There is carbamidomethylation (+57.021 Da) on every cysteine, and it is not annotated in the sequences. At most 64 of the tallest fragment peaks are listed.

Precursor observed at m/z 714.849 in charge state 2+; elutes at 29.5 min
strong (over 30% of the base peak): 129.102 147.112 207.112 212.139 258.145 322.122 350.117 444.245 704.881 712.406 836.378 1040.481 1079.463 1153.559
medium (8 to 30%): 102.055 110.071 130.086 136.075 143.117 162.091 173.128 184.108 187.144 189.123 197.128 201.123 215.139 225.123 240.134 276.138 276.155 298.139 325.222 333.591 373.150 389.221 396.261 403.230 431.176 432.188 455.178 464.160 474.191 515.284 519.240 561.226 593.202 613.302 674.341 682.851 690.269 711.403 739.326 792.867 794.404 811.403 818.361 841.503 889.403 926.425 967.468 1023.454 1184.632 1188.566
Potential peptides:
1) M(+15.99)KINDFNFAGQK | 99%
Modified residues: oxidation on M1 | Formula: C63H97N17O19S | Monoisotopic mass: 1427.6867 Da | Matched intensity: 30% | Cleavages seen: 6 of 11 | Protein: Phosphoglycerate kinase (pgk, A0A2D3L615) | Species: Prevotella intermedia | Measured neutral mass: 1427.683 Da | Order taken from the database: M1-K2, F6-F8, A9-Q11
Labelled peaks: y1-H2O = 129.102, y1 = 147.112, y10 = 1153.559, y9 = 1040.481, y2-NH3 = 258.145, b2-CH4SO = 212.139, b2 = 276.138, y7 = 811.403, y1-NH3 = 130.086, y4 = 403.230, precursor-CH4SO 2+ = 682.851, b3 = 389.221, y8 = 926.425, y9-NH3 = 1023.454, b3-CH4SO = 325.222

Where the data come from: The biological material was derived from Prevotella intermedia ATCC 25611 = DSM 20706. Prevotella intermedia was fractionated into membrane, soluble, detergent-extracted inner membrane and outer membrane vesicle samples to characterise its O-glycoproteome. Some membrane and vesicle samples were partially deglycosylated with trifluoromethanesulfonic acid. Proteins were separated by SDS-PAGE into 12 gel segments, digested and analysed by LC-MS/MS. Conditions of this sample: strain: ATCC 25611. For digestion, trypsin was used. Spectra from Orbitrap Fusion Lumos.